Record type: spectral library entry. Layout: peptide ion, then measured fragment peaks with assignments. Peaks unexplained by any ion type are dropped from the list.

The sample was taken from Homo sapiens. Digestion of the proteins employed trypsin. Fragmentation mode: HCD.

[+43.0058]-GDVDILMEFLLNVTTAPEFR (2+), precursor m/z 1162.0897
1537.810/27 y13 M+1
1536.805/24 y13
1408.770/36 y12 M+1
1407.764/30 y12
1260.698/41 y11
1147.612/68 y10
1063.483/9 b9
1034.529/75 y9
1017.510/5 y9-NH3
920.486/25 y8
916.408/6 b8
821.418/59 y7
787.368/6 b7
720.370/30 y6
619.322/35 y5
602.290/5 y5-NH3
548.283/100 y4
531.257/28 y4-NH3
342.203/8 int DIL
330.131/7 int DVD
328.188/13 int VDI
322.188/50 y2
305.161/5 y2-NH3
229.119/8 int DI
227.103/6 int PE
215.103/17 int DV
201.124/8 int VT
175.119/28 y1
120.081/8 imm(F)
Match probability: 0.98